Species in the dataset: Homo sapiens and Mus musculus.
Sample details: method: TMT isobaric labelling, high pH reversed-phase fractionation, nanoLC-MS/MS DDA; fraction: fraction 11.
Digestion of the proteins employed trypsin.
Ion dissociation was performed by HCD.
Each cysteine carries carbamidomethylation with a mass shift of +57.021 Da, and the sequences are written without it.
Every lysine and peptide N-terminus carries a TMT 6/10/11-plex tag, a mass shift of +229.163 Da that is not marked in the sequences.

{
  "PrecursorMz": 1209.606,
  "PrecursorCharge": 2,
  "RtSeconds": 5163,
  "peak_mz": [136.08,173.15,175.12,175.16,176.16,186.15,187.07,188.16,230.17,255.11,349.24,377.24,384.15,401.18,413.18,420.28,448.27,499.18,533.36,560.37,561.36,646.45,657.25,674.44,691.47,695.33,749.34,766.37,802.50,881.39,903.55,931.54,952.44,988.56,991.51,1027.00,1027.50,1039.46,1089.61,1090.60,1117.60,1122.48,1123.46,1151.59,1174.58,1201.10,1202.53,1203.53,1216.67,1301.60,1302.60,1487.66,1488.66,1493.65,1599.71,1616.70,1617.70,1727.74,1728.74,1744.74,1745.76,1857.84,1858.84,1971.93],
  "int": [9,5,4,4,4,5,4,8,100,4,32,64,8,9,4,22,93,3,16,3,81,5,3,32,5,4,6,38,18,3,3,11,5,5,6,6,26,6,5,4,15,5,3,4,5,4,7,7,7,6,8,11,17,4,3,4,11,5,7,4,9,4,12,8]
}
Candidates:
1) FALLQEGEVYSADREDLYA (prob. 0.99)
Mods: only the fixed ones; Calculated monoisotopic mass: 2417.1954 Da; Backbone bonds with an ion: 14 of 18; Order not fixed by the main ion series: R14-D16, L17-A19
Assigned peaks:
136.08	Imm-Y
187.07	int EG
230.17	tag ion
349.24	a1
377.24	b1
401.18	int DRE
420.28	a2
448.27	b2
533.36	a3
561.36	b3
646.45	a4
674.44	b4
749.34	y6-NH3
766.37	y6
802.50	b5
881.39	y7
903.55	a6
931.54	b6
952.44	y8
988.56	b7
1027.00	b16 2+
1039.46	y9
1089.61	a8
1117.60	b8
1201.10	prec-NH3 2+
1202.53	y10
1203.53	y10 isotope
1216.67	b9
1301.60	y11
1302.60	y11 isotope
1487.66	y13
1488.66	y13 isotope
1616.70	y14
1727.74	y15-NH3
1728.74	y15-NH3 isotope
1857.84	y16